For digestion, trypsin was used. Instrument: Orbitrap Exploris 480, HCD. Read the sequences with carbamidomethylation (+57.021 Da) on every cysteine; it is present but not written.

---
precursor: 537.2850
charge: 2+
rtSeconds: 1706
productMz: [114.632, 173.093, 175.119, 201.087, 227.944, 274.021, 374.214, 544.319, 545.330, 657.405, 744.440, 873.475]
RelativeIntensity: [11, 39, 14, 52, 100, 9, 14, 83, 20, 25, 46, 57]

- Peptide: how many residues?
  11 residues in total.

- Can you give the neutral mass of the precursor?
  Result 1072.555 Da; calc: (m/z − 1.00728) × 2.

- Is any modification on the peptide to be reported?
  The answer is no.

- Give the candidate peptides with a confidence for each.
  AEESLGLAGAR
Reliability: 0.99

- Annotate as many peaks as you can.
  544.319 y6, 873.475 y9, 201.087 b2, 744.440 y8, 173.093 a2, 657.405 y7, 175.119 y1, 374.214 y4

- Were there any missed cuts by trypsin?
  It has none.

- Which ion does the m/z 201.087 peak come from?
  The m/z 201.087 peak is b2, meaning the first 2 residues (AE), charge 1+.